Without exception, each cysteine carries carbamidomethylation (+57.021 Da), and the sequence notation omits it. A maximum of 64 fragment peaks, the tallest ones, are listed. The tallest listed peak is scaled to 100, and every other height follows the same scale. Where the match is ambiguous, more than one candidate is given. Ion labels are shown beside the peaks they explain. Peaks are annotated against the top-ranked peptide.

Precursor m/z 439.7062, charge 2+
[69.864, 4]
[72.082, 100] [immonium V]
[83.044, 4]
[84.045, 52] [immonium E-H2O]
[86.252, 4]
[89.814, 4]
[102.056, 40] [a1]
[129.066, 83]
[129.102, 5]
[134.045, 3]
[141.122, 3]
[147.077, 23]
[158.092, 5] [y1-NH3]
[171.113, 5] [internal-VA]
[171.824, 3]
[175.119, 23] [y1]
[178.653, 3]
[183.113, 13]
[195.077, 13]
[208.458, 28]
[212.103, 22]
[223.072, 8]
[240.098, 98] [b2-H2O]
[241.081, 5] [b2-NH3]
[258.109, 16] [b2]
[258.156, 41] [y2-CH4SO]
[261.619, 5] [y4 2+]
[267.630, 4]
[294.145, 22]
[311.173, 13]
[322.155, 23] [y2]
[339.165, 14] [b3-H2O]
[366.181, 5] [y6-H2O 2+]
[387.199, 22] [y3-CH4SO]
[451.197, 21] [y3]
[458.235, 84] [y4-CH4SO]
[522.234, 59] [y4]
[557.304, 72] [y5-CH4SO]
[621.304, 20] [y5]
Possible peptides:
- EQVAEM[Oxidation]R [99%]
Mods: oxidation on M6
Molecular formula: C34H59N11O14S
Calculated monoisotopic mass: 877.3964 Da
Share of listed intensity explained: 73%
Bonds covered: 5 of 6
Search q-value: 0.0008
Protein's organism: Felis catus
Measured neutral mass: 877.398 Da
Order taken from the database: E1-Q2

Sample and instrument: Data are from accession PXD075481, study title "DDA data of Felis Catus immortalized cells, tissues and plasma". Sample source (organism): Felis catus. Sample details: material: brain tissue; health: healthy. Proteins were cut into peptides with trypsin. Mass spectrometer: Q Exactive HF. Fragmentation method: HCD.